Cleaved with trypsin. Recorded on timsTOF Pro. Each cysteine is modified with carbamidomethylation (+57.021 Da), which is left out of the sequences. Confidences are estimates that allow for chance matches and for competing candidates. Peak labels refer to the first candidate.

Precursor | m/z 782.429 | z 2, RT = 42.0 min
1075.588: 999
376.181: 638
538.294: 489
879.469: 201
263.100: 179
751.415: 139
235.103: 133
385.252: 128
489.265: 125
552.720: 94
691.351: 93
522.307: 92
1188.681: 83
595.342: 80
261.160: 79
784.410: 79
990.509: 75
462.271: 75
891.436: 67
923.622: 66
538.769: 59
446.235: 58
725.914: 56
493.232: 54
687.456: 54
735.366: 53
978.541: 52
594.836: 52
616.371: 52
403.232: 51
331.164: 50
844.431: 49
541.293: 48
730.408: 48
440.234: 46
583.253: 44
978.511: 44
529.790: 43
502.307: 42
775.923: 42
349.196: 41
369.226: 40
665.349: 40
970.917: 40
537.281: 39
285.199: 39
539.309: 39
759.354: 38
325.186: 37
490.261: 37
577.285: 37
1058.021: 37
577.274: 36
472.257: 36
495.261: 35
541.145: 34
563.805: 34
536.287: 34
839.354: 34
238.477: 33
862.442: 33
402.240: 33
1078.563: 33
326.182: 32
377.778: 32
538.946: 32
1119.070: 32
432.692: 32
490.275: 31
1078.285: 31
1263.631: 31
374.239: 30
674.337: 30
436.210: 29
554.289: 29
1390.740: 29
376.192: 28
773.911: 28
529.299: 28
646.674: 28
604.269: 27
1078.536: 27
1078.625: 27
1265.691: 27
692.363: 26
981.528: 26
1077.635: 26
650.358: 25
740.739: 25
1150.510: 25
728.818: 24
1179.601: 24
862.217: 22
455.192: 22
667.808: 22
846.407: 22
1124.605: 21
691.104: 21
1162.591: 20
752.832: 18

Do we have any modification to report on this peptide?
No modifications to list.

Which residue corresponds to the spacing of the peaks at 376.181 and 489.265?
Measured gap 113.084 versus residue mass 113.084: a match to leucine or isoleucine (L/I).

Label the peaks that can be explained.
385.252 (y3), 522.307 (y4), 650.358 (y5), 751.415 (y6), 879.469 (y7), 440.234 (y7²⁺), 978.541 (y8), 1075.588 (y9), 538.294 (y9²⁺), 1188.681 (y10), 594.836 (y10²⁺), 263.100 (b2), 376.181 (b3), 489.265 (b4), 1179.601 (b10), 862.442 (y7-NH3), 529.299 (y9-H2O²⁺), 529.790 (y9-NH3²⁺), 1162.591 (b10-NH3), 235.103 (a2), 773.911 (parent-NH3²⁺), 374.239 (int. FLI), 554.289 (int. PVQTQ)

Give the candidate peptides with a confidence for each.
1. DFLIPVQTQHPIR, 99%